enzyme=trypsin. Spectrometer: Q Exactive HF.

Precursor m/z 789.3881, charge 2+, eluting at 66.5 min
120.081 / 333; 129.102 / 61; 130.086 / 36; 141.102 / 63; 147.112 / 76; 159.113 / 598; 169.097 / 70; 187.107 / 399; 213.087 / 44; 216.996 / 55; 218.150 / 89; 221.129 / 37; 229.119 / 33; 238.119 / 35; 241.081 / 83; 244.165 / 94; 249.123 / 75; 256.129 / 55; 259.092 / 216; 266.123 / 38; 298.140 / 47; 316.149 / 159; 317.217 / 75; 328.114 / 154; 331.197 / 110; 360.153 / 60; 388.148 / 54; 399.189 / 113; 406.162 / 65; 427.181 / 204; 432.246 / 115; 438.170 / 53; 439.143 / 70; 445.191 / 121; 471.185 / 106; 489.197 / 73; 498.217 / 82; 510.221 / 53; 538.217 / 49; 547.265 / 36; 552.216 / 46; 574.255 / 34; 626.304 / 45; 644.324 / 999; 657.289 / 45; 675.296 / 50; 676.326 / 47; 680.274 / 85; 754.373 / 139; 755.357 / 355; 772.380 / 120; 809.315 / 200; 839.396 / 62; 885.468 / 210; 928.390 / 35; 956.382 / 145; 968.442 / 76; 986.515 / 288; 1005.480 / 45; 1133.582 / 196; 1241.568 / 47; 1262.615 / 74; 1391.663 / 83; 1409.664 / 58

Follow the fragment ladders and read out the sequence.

The neutral mass is 1576.762 Da for the 2+ precursor at m/z 789.3881.

y series (read from the C-terminus; start 19.018, water plus a proton):
y1 147.112: +128.094 = K
y2 218.150: +71.038 = A
y3 317.217: +99.067 = V
y4 432.246: +115.029 = D
y5 547.265: +115.019 = D
y6 644.324: +97.059 = P
y7 772.380: +128.056 = Q
y8 885.468: +113.088 = L/I
y9 986.515: +101.047 = T
y10 1133.582: +147.067 = F
y11 1262.615: +129.033 = E
y12 1391.663: +129.048 = E
From the final y ion to the whole peptide (MH+): 186.11 = maybe S + V; order not shown

b series, N-terminal end first, starting from the mass of a proton (1.007):
b2 187.107: +186.100 = maybe S + V; order not shown
b3 316.149: +129.042 = E
b4 445.191: +129.042 = E

What the steps support is <gap 186.100>EEFTLQPDDVAK; they leave the rest open. Each L may be isoleucine.

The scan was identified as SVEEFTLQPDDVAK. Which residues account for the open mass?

SV accounts for the 186.100 gap (calc. 186.100).
The peptide's calculated mass is 1576.762 Da.

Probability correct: 0.99
Interpreted peaks: {"y1+": 147.112, "y2+": 218.150, "y3+": 317.217, "y4+": 432.246, "y5+": 547.265, "y6+": 644.324, "y7+": 772.380, "y8+": 885.468, "y9+": 986.515, "y10+": 1133.582, "y11+": 1262.615, "y12+": 1391.663, "b2+": 187.107, "b3+": 316.149, "b4+": 445.191, "y1-H2O+": 129.102, "y1-NH3+": 130.086, "y6-H2O+": 626.304, "y7-H2O+": 754.373, "y7-NH3+": 755.357, "b2-H2O+": 169.097, "b3-H2O+": 298.140, "b4-H2O+": 427.181, "b5-H2O+": 574.255, "b6-H2O+": 675.296, "a2+": 159.113, "int PD": 213.087, "int FT-CO": 221.129, "int VE": 229.119, "int EE-H2O": 241.081, "int FT": 249.123, "int EE": 259.092, "int PDD": 328.114, "int EEF-H2O": 388.148, "int EEF": 406.162, "int PDDVA": 498.217, "immonium F": 120.081}